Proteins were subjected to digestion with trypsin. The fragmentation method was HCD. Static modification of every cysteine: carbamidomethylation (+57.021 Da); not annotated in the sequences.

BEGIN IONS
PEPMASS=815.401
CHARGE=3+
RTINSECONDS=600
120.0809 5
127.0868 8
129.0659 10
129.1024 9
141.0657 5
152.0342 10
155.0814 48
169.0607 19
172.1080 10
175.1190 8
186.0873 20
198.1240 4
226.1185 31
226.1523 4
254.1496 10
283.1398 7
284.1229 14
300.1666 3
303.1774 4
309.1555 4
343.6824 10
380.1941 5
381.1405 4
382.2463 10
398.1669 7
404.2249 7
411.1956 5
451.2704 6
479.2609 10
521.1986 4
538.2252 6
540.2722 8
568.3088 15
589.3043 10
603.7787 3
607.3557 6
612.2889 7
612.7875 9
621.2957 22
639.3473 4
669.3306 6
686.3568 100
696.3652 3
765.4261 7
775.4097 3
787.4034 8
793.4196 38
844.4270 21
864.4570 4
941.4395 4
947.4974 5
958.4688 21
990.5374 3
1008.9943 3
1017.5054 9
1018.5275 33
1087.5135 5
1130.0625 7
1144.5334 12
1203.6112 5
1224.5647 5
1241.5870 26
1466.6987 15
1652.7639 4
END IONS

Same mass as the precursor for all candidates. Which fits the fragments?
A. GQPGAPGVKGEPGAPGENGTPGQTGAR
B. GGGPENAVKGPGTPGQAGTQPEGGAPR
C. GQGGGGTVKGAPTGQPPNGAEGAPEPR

Chosen: A (GQPGAPGVKGEPGAPGENGTPGQTGAR). Ion types: b and y; matched: 21 for A, 3 for B and 3 for C.

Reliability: 0.99
Fragment ions:
m/z 127.0868: int. PG-CO
m/z 129.0659: int. GA
m/z 155.0814: int. PG
m/z 169.0607: b2-NH3+
m/z 175.1190: y1+
m/z 186.0873: b2+
m/z 198.1240: int. QP-CO
m/z 226.1185: int. QP
m/z 254.1496: int. PGV
m/z 283.1398: b3+
m/z 284.1229: int. GEP
m/z 303.1774: y3+
m/z 343.6824: y7++
m/z 380.1941: int. PGAPG
m/z 382.2463: int. PGVK
m/z 398.1669: int. PGEN
m/z 404.2249: y4+
m/z 411.1956: b5+
m/z 479.2609: int. PGAPGV
m/z 568.3088: int. PGVKGE
m/z 589.3043: y6+
m/z 612.2889: y13-H2O++
m/z 612.7875: y13-NH3++
m/z 621.2957: y13++
m/z 669.3306: y7-NH3+
m/z 686.3568: y7+
m/z 775.4097: b9-NH3+
m/z 787.4034: y8+
m/z 844.4270: y9+
m/z 941.4395: y10-NH3+
m/z 958.4688: y10+
m/z 1008.9943: y22-NH3++
m/z 1017.5054: y22++
m/z 1087.5135: y11+
m/z 1130.0625: y25++
m/z 1144.5334: y12+
m/z 1203.6112: b14+
m/z 1224.5647: y13-NH3+
m/z 1241.5870: y13+
m/z 1466.6987: y16+
m/z 1652.7639: y18+